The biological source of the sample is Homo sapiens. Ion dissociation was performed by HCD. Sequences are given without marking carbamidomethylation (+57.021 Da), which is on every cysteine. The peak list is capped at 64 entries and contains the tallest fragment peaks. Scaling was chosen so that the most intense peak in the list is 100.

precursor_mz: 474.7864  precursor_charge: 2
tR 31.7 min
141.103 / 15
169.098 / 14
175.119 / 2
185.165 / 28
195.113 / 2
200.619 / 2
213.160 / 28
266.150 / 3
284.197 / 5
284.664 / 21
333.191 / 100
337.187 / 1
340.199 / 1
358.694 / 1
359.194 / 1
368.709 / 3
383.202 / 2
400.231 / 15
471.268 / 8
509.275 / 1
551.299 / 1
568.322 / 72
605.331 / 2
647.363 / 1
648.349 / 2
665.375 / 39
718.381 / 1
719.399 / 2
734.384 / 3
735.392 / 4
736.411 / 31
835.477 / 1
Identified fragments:
y1: 175.119
y4: 400.231
y5: 471.268
y6: 568.322
y6^2: 284.664
y7: 665.375
y7^2: 333.191
y8: 736.411
y8^2: 368.709
y9: 835.477
b2: 213.160
b3: 284.197
y4-NH3: 383.202
y6-NH3: 551.299
y7-NH3: 648.349
a2: 185.165
internal AP-CO: 141.103
internal AP: 169.098
internal PP: 195.113
internal APP: 266.150
internal APPA: 337.187
Best candidate: LVAPPAPAGR
Confidence in the match: 0.99
Mods: none
Monoisotopic mass: 947.5553 Da
Mass error: +3.2 ppm
Matched intensity: 95%
Bonds covered: 7 of 9
Species: Homo sapiens
Precursor neutral mass: 947.558 Da
Order not fixed by the main ion series: P7-G9